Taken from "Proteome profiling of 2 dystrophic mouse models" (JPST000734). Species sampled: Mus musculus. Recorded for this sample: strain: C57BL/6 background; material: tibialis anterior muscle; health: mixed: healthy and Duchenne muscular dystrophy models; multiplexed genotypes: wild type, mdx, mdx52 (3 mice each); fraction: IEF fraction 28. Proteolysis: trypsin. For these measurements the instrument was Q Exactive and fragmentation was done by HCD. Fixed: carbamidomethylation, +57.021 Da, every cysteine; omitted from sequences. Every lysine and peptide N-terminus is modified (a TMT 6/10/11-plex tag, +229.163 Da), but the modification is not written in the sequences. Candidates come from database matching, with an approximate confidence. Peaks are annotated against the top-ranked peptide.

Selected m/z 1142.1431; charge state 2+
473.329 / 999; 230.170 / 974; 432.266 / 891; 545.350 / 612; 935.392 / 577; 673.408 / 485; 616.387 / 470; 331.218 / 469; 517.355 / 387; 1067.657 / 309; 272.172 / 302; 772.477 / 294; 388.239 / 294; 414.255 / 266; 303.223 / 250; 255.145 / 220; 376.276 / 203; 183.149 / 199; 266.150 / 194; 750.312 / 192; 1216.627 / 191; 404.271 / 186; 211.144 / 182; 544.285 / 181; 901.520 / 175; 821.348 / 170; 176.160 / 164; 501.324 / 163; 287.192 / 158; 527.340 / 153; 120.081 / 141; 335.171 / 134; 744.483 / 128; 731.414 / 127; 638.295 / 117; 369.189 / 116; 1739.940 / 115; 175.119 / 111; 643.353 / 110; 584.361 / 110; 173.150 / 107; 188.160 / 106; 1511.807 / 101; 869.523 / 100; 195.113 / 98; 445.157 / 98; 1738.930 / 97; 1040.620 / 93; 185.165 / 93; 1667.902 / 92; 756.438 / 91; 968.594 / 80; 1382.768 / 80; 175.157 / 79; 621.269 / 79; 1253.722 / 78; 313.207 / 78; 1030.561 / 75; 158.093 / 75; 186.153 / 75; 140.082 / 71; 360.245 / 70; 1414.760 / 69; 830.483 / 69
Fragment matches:
175.119 → y1 +R
272.172 → y2 +P
544.285 → y5 +GTN
643.353 → y6 +V
756.438 → y7 +L
869.523 → y8 +L
968.594 → y9 +V
1067.657 → y10 +V
1253.722 → y12 +AD
1382.768 → y13 +E
1511.807 → y14 +E
1667.902 → y16 +GV
1738.930 → y17 +A
331.218 → b1 +T
432.266 → b2 +T
545.350 → b3 +I
616.387 → b4 +A
673.408 → b5 +G
772.477 → b6 +V
901.520 → b7 +E
1030.561 → b8 +E
1216.627 → b10 +AD
1414.760 → b12 +VV
158.093 → y1-17
255.145 → y2-17
369.189 → y3-17
414.255 → b2-18
527.340 → b3-18
303.223 → a1
404.271 → a2
517.355 → a3
744.483 → a6
445.157 → internal EEAD
230.170 → tag ion
1739.940 → y17 isotope
Peptide: TTIAGVEEADVVLLVGTNPR (99%)
Mods: only the fixed ones | Intensity explained: 62% | Backbone bonds with an ion: 16 of 19 | Protein: NADH-ubiquinone oxidoreductase 75 kDa subunit, mitochondrial (Ndufs1, Q91VD9) | Position in protein: 389-408 | Neutral mass: 2282.272 Da | Termini: one end was not made by the enzyme